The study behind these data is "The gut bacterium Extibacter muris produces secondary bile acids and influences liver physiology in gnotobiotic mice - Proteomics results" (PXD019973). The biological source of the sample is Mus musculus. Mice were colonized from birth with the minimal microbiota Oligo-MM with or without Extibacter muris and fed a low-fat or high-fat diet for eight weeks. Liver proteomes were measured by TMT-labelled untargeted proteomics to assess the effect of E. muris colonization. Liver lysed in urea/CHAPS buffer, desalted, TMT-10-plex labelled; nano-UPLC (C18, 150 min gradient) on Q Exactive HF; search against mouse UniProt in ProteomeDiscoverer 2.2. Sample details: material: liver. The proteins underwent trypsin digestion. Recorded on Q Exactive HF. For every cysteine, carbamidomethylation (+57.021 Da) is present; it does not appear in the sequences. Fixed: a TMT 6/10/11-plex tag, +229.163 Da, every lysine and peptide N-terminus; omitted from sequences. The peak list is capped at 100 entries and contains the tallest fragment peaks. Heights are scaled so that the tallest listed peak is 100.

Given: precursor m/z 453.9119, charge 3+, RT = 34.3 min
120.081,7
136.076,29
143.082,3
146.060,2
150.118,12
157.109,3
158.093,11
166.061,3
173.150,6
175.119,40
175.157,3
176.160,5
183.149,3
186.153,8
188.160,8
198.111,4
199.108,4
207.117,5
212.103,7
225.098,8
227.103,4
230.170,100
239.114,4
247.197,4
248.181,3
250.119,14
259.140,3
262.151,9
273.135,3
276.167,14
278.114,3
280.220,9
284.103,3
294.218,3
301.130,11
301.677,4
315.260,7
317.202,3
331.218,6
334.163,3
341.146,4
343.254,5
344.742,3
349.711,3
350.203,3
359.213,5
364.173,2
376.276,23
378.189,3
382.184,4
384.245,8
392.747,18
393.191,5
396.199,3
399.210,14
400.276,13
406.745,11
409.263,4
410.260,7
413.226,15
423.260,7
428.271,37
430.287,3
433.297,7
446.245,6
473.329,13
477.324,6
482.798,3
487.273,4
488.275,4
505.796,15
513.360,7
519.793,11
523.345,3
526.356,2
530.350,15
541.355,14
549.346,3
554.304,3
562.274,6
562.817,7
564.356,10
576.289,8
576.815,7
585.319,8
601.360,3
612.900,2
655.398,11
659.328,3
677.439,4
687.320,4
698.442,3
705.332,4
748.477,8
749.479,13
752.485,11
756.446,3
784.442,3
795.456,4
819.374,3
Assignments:
m/z 230.170: intact tag
m/z 175.119: y_1
m/z 428.271: b_2
m/z 136.076: imm(Y)
m/z 413.226: y_3
m/z 276.167: y_2
m/z 541.355: b_3
m/z 400.276: a_2
m/z 158.093: y_1-NH3
m/z 655.398: b_4
m/z 576.289: y_4
m/z 410.260: b_2-H2O
m/z 513.360: a_3
m/z 207.117: y_3^2
m/z 198.111: y_3-H2O^2
m/z 705.332: y_5
m/z 687.320: y_5-H2O
m/z 819.374: y_6
m/z 396.199: y_3-NH3
m/z 784.442: b_5
m/z 523.345: b_3-H2O
m/z 259.140: y_2-NH3
m/z 756.446: a_5
m/z 157.109: y_1-H2O
What it could be:
1. PTLNEYHTR, 99%
Formula: C57[13C]4H95N16[15N]O18; Theoretical neutral mass: 1358.7146 Da; Matched intensity: 42%; Backbone bonds with an ion: 7 of 8; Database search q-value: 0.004; Order not fixed by the main ion series: P1-T2